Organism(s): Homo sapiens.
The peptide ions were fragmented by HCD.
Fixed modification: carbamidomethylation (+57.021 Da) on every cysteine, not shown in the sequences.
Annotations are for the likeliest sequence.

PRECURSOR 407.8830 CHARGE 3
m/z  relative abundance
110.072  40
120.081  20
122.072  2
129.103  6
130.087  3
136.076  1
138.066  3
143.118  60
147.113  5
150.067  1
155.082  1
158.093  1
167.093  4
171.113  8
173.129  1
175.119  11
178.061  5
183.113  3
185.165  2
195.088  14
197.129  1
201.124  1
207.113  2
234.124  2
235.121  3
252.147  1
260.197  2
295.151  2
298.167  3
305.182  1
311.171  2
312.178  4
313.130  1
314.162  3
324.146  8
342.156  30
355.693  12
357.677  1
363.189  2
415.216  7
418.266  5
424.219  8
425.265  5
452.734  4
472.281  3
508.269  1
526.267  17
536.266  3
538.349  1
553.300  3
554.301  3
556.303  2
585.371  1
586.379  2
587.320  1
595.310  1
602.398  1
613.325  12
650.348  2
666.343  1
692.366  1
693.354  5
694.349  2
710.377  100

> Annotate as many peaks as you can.
y_1 +R (175.119), y_2 +H (312.178), y_3 +L (425.265), y_4 +M (556.303), y_5 +G (613.325), y_6 +P (710.377), y_6(2+) (355.693), y_7(2+) +H (424.219), y_8(2+) +G (452.734), y_9(2+) +F (526.267), b_2 +GL (171.113), b_7 (666.343), y_1-17 (158.093), y_2-17 (295.151), y_6-17 (693.354), a_2 (143.118), internal PG (155.082), internal GH-28 (167.093), internal GH (195.088), internal HP (235.121), internal FGH (342.156), internal PGMLH (536.266), immonium H (110.072), immonium F (120.081)

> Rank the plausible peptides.
#1 GLFGHPGMLHR: very high, 99%

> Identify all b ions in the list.
b2 and b7.

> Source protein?
SHC-transforming protein 4 (SHC4, Q6S5L8), residues 17 to 27.

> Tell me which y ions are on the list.
y1, y2, y3, y4, y5, y6, y7, y8 and y9.